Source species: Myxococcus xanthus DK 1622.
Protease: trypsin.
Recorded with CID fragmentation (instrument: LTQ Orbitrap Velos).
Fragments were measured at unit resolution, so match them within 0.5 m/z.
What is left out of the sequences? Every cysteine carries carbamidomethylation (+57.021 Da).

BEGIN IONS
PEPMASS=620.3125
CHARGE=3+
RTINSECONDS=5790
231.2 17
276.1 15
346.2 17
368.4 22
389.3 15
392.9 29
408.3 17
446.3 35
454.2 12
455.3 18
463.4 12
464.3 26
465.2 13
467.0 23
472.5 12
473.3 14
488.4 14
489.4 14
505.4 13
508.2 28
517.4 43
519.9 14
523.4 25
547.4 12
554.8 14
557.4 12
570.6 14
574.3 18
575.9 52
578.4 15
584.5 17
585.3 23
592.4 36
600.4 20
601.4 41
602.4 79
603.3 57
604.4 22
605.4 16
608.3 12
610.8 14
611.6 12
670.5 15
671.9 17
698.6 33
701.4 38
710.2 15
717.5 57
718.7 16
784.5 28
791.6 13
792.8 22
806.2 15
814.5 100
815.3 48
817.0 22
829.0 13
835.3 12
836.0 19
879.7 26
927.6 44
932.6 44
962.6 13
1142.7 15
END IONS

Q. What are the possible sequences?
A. TEDPEEIISQVTAGIEK [very strong, 99%]

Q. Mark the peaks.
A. b7 814.5, y7 717.5, b7 13C 815.3, y9 932.6, b8 927.6, y5 517.4, y6-NH3 601.4, b6 701.4, y4 446.3, b13-H2O++ 698.6, y16++ 879.7, b8++ 464.3, y10++ 523.4, y9++ 467.0, b15++ 792.8, y6-H2O 600.4, b8-H2O++ 455.3, b3 346.2, b2 231.2, b12++ 671.9, y7 13C 718.7, b10 1142.7, y3 389.3, y2 276.1

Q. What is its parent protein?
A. UDP-N-acetylmuramoyl-L-alanyl-D-glutamate--2,6-diaminopimelate ligase (murE, Q1D0S5), residues 414 to 430.

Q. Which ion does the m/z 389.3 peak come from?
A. Ion: y3. m/z: 389.3. Corresponds to the last 3 residues (IEK), charge 1+.

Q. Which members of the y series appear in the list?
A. y2, y3, y4, y5, y7, y9, y10 and y16.